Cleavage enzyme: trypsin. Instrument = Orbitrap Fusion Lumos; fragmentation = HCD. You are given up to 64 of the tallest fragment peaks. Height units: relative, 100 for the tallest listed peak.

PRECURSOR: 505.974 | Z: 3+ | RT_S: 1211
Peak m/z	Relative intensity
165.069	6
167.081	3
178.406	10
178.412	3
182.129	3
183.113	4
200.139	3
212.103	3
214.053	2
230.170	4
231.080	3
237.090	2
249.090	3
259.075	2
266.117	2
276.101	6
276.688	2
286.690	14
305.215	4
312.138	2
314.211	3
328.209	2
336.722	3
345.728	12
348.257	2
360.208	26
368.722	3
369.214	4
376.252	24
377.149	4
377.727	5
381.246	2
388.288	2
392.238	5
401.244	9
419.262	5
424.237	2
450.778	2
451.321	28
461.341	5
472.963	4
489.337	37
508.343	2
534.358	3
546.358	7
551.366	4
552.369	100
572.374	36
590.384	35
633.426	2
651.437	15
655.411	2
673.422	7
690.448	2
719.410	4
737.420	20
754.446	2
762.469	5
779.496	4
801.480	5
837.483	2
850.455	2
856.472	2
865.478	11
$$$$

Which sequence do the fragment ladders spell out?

Precursor neutral mass is 1514.900 Da (m/z 505.974, charge state 3+).

For the y series, read from the C-terminus and start from water plus a proton (19.018):
y1 451.321: +432.303 = K(+304.21)
y2 552.369: +101.048 = T
y3 651.437: +99.068 = V
y4 779.496: +128.059 = Q
MH+ - last y ion: 736.41 = a gap, left open

b ions in order from the N-terminus, measured from a proton (1.007):
b1 376.252: +375.245 = A with the terminal +304.21
b2 489.337: +113.085 = L/I
b3 590.384: +101.047 = T
b4 737.420: +147.036 = M(+15.99)
b5 865.478: +128.058 = Q
Last b ion to MH+ minus water: 632.42 = a gap, left open

The peptide comes out as (+304.21)-AITM(+15.99)QVTK(+304.21), calculated mass 1514.899 Da. Caveat: nothing in these steps tells L from I.

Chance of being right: 99%
Interpreted peaks: 231.080 = int(TM(+15.99)-H2O) | 249.090 = int(TM(+15.99)) | 276.101 = int(M(+15.99)Q) | 276.688 = y2++ | 305.215 = whole tag | 348.257 = a1+ | 376.252 = b1+ | 377.149 = int(TM(+15.99)Q) | 381.246 = y4-H2O++ | 451.321 = y1+ | 461.341 = a2+ | 489.337 = b2+ | 534.358 = y2-H2O+ | 552.369 = y2+ | 572.374 = b3-H2O+ | 590.384 = b3+ | 633.426 = y3-H2O+ | 651.437 = y3+ | 673.422 = b4-CH4SO+ | 719.410 = b4-H2O+ | 737.420 = b4+ | 762.469 = y4-NH3+ | 779.496 = y4+ | 801.480 = b5-CH4SO+ | 837.483 = a5+ | 865.478 = b5+